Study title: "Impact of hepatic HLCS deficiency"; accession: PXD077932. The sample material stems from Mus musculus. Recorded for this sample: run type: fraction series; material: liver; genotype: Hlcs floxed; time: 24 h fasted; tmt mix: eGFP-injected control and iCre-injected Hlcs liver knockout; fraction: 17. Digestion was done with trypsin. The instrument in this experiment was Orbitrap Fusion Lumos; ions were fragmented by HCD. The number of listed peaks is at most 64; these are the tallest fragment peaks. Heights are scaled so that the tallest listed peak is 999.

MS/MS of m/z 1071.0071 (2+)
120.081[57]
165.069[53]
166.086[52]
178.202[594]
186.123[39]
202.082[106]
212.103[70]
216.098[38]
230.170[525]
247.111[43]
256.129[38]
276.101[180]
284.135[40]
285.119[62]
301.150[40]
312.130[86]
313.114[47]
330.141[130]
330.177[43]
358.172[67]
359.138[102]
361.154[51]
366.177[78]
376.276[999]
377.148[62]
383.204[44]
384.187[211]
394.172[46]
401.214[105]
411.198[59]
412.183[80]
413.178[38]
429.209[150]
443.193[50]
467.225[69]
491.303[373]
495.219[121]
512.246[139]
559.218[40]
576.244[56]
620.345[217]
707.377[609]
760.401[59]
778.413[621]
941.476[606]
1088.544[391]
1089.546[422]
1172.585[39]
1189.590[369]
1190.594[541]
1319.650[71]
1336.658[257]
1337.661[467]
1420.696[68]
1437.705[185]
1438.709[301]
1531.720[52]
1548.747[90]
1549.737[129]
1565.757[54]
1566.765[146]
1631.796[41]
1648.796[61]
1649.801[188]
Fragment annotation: imm F 120.081 | internal SN 202.082 | b3 216.098 | tag ion 230.170 | internal VM[Oxidation] 247.111 | internal M[Oxidation]Q 276.101 | internal SNV 301.150 | b4-H2O 312.130 | b4-NH3 313.114 | b4 330.141 | internal GSNV 358.172 | internal M[Oxidation]QT-H2O 359.138 | internal NVM[Oxidation] 361.154 | y1 376.276 | internal M[Oxidation]QT 377.148 | a5 401.214 | b5-H2O 411.198 | b5-NH3 412.183 | b5 429.209 | y2 491.303 | b6-CH4SO 512.246 | b6-NH3 559.218 | b6 576.244 | y3 620.345 | y4 707.377 | y5-H2O 760.401 | y5 778.413 | y6 941.476 | y7 1088.544 | y7 M+1 1089.546 | y8 1189.590 | y8 M+1 1190.594 | y9 1336.658 | y10 1437.705 | y10 M+1 1438.709 | y11-NH3 1548.747 | y11 1565.757 | y12-CH4SO 1648.796
Call: AGSNVM[Oxidation]QTFTFYASEDK[TMT6plex]
Assignment confidence: secure, 99%
Elemental formula: C91[13C]4H142N21[15N]O32S; Error: +0.5 ppm; Bond coverage: 14 of 16; Measured neutral mass: 2140.000 Da